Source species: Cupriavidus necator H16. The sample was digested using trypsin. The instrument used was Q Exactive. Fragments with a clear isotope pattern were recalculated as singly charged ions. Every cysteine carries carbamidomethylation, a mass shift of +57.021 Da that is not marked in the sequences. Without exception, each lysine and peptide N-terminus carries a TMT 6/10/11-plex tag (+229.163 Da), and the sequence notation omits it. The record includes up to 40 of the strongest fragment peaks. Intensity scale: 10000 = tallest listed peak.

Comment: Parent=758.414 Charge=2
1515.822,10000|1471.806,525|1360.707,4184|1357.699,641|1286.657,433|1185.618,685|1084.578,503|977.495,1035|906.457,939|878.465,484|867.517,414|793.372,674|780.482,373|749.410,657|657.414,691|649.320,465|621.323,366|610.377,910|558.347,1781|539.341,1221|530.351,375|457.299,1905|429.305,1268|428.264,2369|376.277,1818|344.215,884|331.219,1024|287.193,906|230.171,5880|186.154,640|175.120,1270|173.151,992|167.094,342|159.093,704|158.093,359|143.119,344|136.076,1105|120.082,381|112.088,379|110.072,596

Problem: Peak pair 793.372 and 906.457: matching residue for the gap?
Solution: Gap: 113.085 | Match: leucine or isoleucine (L/I) | Residue mass: 113.084

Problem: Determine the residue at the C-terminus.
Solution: Residue: lysine (K).

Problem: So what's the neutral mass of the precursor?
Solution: With 1.00728 as the proton mass, (m/z − 1.00728) × 2 = 1514.813 Da.

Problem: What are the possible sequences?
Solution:
1. TTGCSGLAYK 99%

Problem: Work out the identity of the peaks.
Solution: Imm-Y = 136.076, intact tag = 230.171, b1 = 331.219, y1 = 376.277, y2 = 539.341, y3 = 610.377, a4 = 621.323, b4 = 649.320, p-18^2 = 749.410, y5 = 780.482, b6 = 793.372, y6 = 867.517, a7 = 878.465, b7 = 906.457, b8 = 977.495, y8 = 1084.578, y9 = 1185.618, p = 1515.822

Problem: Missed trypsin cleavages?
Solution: It has none.